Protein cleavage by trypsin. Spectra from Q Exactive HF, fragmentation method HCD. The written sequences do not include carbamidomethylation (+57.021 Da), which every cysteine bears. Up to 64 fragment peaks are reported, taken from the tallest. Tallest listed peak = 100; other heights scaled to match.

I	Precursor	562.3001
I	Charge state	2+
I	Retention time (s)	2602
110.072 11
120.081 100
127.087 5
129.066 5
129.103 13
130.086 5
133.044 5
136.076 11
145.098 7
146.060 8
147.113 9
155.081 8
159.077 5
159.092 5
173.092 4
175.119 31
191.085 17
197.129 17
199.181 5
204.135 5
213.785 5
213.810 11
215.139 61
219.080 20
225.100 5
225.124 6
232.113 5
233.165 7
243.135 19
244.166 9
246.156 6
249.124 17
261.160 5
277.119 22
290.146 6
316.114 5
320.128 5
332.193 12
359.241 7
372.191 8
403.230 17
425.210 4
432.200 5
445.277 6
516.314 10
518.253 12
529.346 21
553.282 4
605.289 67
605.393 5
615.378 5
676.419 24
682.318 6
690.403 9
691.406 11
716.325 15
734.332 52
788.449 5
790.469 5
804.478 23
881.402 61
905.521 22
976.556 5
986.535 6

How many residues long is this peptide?
10 residues in total.

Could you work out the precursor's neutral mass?
The neutral mass is 1122.586 Da, from (m/z − 1.00728) × 2.

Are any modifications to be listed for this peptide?
Yes, record oxidation on M1.

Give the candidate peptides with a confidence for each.
M[+15.9949]ATQFGILAR (confidence 99%)

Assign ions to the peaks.
- 175.119: y1+ +R
- 246.156: y2+ +A
- 359.241: y3+ +L
- 529.346: y5+ +GI
- 676.419: y6+ +F
- 804.478: y7+ +Q
- 905.521: y8+ +T
- 976.556: y9+ +A
- 219.080: b2+ +M[+15.9949]A
- 320.128: b3+ +T
- 155.081: b2-CH4SO+
- 191.085: a2+
- 120.081: F immonium

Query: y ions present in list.
y1, y2, y3, y5, y6, y7, y8 and y9.

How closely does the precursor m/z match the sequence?
We calculate m/z 562.3001, so the error is +0.1 ppm.

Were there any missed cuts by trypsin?
None were missed.

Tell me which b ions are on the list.
b2 and b3.